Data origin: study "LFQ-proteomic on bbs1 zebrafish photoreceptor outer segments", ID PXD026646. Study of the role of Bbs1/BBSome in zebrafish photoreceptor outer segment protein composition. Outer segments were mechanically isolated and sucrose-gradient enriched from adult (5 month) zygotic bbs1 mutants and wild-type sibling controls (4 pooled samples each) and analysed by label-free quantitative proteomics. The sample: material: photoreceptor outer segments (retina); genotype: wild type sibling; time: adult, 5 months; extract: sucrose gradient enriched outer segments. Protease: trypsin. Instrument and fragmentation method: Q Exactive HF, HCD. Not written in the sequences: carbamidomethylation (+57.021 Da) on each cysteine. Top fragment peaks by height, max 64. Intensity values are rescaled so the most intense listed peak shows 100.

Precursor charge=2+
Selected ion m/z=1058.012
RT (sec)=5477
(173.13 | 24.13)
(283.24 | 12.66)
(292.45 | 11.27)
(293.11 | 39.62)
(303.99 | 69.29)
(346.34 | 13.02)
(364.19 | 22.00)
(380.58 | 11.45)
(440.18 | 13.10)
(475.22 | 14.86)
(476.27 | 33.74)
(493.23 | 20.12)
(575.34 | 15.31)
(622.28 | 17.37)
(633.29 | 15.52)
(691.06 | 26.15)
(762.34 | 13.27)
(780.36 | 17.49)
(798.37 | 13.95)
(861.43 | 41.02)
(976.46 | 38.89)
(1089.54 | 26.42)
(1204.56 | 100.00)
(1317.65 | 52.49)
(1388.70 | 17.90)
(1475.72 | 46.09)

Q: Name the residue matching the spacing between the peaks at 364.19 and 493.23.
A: The residue matching the gap of 129.04 is glutamate (E), residue mass 129.04.

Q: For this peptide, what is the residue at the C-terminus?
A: K (lysine).

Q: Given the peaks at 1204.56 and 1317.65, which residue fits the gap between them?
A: The spacing of 113.09 matches leucine or isoleucine (L/I), whose residue mass is 113.08.

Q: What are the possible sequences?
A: SIYEFSAIDIDGNDVSLEK
Conf.: 0.99
Alternatives: nothing close

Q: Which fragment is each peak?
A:
- y4, 476.27
- y5, 575.34
- y8, 861.43
- y9, 976.46
- y10, 1089.54
- y11, 1204.56
- y12, 1317.65
- y13, 1388.70
- y14, 1475.72
- b3, 364.19
- b4, 493.23
- b7, 798.37
- b4-H2O, 475.22
- b5-H2O, 622.28
- b7-H2O, 780.36
- a2, 173.13
- internal YE, 293.11
- internal YEF, 440.18

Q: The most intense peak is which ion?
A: The peak at m/z 1204.56 belongs to y11, i.e. the last 11 residues (DIDGNDVSLEK), charge 1+.

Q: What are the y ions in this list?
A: y4, y5, y8, y9, y10, y11, y12, y13 and y14.